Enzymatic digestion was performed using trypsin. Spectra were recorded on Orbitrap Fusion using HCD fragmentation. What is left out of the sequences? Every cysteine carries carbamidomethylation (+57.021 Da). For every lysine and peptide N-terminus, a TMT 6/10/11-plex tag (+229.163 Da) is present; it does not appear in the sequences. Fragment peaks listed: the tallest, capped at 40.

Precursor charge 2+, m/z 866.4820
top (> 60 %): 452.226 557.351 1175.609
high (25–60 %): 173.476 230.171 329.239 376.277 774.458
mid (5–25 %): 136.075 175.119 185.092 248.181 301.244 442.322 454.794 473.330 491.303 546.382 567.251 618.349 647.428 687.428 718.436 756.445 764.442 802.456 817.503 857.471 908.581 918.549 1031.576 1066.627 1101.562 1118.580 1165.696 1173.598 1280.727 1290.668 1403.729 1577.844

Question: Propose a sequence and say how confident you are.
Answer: VLDPIVAEVN[+0.9840]GGYR
Certainty: very strong

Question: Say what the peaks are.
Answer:
y11 1175.609
b3 557.351
y4 452.226
whole tag 230.171
b1 329.239
b10 1280.727
y5 567.251
y13 1403.729
b8 1066.627
a1 301.244
b2 442.322
y1 175.119
precursor-H2O^2 857.471
immonium Y 136.075
b9 1165.696

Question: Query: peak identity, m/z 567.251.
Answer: m/z 567.251: y5, the last 5 residues (NGGYR), charge 1+.

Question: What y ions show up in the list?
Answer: y1, y4, y5, y11 and y13.

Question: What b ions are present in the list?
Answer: b1, b2, b3, b8, b9 and b10.

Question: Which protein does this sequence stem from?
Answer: Amine oxidase (CHLRE_13g572750v5, A0A2K3CZT6), residues 205 to 218.